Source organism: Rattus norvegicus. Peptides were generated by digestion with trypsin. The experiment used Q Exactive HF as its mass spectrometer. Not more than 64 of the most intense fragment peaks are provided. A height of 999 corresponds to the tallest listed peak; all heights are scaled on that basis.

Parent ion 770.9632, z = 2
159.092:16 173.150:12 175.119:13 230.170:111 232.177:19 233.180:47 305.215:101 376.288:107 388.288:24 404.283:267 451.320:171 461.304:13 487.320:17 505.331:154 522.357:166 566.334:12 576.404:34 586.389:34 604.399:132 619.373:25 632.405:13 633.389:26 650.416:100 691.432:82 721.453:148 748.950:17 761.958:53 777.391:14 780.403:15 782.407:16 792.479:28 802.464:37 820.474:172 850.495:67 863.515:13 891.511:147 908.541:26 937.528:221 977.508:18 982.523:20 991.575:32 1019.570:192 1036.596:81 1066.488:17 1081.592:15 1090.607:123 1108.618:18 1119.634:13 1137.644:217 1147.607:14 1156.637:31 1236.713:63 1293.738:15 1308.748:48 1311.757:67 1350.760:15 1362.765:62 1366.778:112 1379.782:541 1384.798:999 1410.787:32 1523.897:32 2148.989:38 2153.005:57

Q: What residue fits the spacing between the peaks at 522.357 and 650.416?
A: The gap comes to 128.059. The residue that fits is glutamine (Q), residue mass 128.059.

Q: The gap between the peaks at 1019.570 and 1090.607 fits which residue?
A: Gap 71.037: alanine (A), residue mass 71.037.

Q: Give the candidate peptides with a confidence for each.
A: [TMTpro]-VTVSEAQAK[TMTpro]
Match confidence: firm

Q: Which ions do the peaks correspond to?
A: 305.215 is whole tag; 376.288 is a1+; 404.283 is b1+; 451.320 is y1+; 487.320 is b2-H2O+; 505.331 is b2+; 522.357 is y2+; 576.404 is a3+; 586.389 is b3-H2O+; 604.399 is b3+; 632.405 is y3-H2O+; 633.389 is y3-NH3+; 650.416 is y3+; 691.432 is b4+; 721.453 is y4+; 761.958 is parent-H2O++; 792.479 is a5+; 802.464 is b5-H2O+; 820.474 is b5+; 850.495 is y5+; 863.515 is a6+; 891.511 is b6+; 937.528 is y6+; 991.575 is a7+; 1019.570 is b7+; 1036.596 is y7+; 1090.607 is b8+; 1119.634 is y8-H2O+; 1137.644 is y8+

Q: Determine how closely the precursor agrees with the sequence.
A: Calc. m/z 770.9632, error +0.1 ppm.

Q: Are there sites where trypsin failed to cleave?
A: No missed sites.